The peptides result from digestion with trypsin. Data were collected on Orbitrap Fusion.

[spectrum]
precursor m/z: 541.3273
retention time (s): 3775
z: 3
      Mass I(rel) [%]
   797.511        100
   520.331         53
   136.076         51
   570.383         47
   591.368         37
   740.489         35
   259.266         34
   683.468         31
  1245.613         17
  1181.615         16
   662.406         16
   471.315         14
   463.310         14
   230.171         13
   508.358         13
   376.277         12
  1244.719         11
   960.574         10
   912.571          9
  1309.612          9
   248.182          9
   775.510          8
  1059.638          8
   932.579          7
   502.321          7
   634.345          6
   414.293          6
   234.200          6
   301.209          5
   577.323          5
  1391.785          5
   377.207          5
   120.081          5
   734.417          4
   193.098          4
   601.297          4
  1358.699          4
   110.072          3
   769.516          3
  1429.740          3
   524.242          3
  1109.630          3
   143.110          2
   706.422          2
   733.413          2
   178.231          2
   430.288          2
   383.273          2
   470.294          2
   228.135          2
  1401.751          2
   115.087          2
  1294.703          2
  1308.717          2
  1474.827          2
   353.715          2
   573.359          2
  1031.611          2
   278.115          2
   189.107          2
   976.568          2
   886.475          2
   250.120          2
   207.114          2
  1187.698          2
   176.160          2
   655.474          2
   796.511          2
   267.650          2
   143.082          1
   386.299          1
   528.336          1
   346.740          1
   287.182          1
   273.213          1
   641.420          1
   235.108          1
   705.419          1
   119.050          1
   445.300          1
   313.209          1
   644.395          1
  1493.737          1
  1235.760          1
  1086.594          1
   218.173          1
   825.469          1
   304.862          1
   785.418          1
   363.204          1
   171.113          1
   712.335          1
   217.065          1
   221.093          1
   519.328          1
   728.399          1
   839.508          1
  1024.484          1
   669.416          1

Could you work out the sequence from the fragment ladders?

Taking the precursor at m/z 541.3273 with its charge of 3+, we get a neutral mass of 1620.960 Da.

From a start of water plus a proton (19.018), the y ions read from the C-terminal end:
y1 376.277: +357.259 = K(+229.16)
y2 463.310: +87.033 = S
y3 520.331: +57.021 = G
y4 591.368: +71.037 = A
y5 662.406: +71.038 = A
y6 825.469: +163.063 = Y
Delta mass, final y ion to intact peptide (MH+): 796.50 = unidentified residues

b fragments, read from the N-terminus, starting with one proton (1.007):
b1 301.209: +300.202 = A with the terminal +229.16
b2 414.293: +113.084 = L/I
b3 471.315: +57.022 = G
b4 570.383: +99.068 = V
b5 683.468: +113.085 = L/I
b6 740.489: +57.021 = G
b7 797.511: +57.022 = G
b8 960.574: +163.063 = Y
b9 1031.611: +71.037 = A

Answer: the peptide is [TMT6plex]-AIGVLGGYAAGSK[TMT6plex], with calculated mass 1620.960 Da. Note that the steps do not separate L from I.

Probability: 0.99
Identified fragments: 115.087 -> internal AA-CO, 136.076 -> immonium Y, 143.082 -> internal AA, 171.113 -> internal IG, 193.098 -> internal GY-CO, 207.114 -> internal YA-CO, 221.093 -> internal GY, 228.135 -> internal LGG, 230.171 -> intact tag, 235.108 -> internal YA, 273.213 -> a1, 278.115 -> internal GGY, 287.182 -> y4-H2O++, 301.209 -> b1, 376.277 -> y1, 386.299 -> a2, 414.293 -> b2, 445.300 -> y2-H2O, 463.310 -> y2, 471.315 -> b3, 502.321 -> y3-H2O, 520.331 -> y3, 570.383 -> b4, 573.359 -> y4-H2O, 591.368 -> y4, 644.395 -> y5-H2O, 655.474 -> a5, 662.406 -> y5, 683.468 -> b5, 740.489 -> b6, 769.516 -> a7, 797.511 -> b7, 825.469 -> y6, 932.579 -> a8, 960.574 -> b8, 1031.611 -> b9